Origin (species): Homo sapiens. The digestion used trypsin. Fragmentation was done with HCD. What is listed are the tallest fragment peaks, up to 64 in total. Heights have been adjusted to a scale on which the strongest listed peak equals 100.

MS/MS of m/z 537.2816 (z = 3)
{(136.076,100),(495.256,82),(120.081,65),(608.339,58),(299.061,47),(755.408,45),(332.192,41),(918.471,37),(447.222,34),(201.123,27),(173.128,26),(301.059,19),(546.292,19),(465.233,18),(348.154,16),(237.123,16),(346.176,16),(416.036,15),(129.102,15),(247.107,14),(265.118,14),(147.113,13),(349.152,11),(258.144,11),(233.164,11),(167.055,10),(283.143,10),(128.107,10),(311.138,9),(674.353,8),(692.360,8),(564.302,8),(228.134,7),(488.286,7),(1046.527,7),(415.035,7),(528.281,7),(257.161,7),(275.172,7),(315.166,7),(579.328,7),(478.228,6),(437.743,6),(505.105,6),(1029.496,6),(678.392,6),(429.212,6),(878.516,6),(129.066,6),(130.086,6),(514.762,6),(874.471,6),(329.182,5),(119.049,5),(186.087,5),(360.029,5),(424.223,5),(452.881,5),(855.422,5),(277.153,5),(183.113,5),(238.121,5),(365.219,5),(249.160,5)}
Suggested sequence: VTYTVQYFIYGQK [firm]
Modifications: none | Molecular formula: C78H112N16O21 | Bonds covered: 10 of 12 | Protein match: Interleukin-20 receptor subunit alpha (IL20RA, Q9UHF4) | Residues: 67-79 | Taxon: Homo sapiens | Neutral mass: 1608.823 Da
Peak labels:
mz,ion
120.081,imm(F)
129.102,y(1)-H2O
130.086,y(1)-NH3
136.076,imm(Y)
147.113,y(1)
173.128,a(2)
183.113,b(2)-H2O
186.087,internal GQ
201.123,b(2)
228.134,internal VQ
237.123,internal TY-CO
247.107,internal TY-H2O
249.160,internal IY-CO
257.161,y(2)-H2O
258.144,y(2)-NH3
265.118,internal TY
275.172,y(2)
277.153,internal IY
283.143,internal YF-CO
311.138,internal YF
315.166,y(3)-NH3
329.182,internal TVQ
332.192,y(3)
346.176,b(3)-H2O
349.152,internal YGQ
424.223,internal YFI
447.222,b(4)-H2O
465.233,b(4)
478.228,y(4)-NH3
495.256,y(4)
546.292,b(5)-H2O
564.302,b(5)
608.339,y(5)
674.353,b(6)-H2O
692.360,b(6)
755.408,y(6)
855.422,b(7)
918.471,y(7)
1029.496,y(8)-NH3
1046.527,y(8)